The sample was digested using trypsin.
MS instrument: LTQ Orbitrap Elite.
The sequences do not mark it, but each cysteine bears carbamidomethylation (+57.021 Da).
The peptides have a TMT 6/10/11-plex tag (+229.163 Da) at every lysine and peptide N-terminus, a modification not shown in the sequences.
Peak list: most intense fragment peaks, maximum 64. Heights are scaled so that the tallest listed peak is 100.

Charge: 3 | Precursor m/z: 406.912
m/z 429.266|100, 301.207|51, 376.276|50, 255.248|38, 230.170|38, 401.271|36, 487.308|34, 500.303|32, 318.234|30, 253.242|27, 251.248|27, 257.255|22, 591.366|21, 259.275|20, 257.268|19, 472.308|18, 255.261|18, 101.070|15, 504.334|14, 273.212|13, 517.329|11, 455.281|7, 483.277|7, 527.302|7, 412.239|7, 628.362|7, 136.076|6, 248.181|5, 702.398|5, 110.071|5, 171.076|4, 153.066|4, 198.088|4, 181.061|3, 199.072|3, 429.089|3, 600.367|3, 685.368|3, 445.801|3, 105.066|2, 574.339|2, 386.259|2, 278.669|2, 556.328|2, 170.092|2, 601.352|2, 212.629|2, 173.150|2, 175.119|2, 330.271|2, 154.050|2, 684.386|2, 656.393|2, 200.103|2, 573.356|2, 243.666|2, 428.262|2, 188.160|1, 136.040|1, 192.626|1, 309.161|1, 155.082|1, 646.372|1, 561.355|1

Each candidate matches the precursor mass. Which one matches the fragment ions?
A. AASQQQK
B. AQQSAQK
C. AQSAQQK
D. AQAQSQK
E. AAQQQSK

D = AQAQSQK. Number of matched b and y ions: 3 for A, 4 for B, 4 for C, 7 for D and 5 for E.

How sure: almost certain
Labelled peaks: imm Q (101.070) | internal-QA (200.103) | cleaved tag (230.170) | a1+ (273.212) | b1+ (301.207) | y1+ (376.276) | a2+ (401.271) | b2-NH3+ (412.239) | b2+ (429.266) | a3+ (472.308) | b3-NH3+ (483.277) | y2-NH3+ (487.308) | b3+ (500.303) | y2+ (504.334) | y3-H2O+ (573.356) | y3-NH3+ (574.339) | y3+ (591.366) | a4+ (600.367) | b4+ (628.362) | y4-NH3+ (702.398)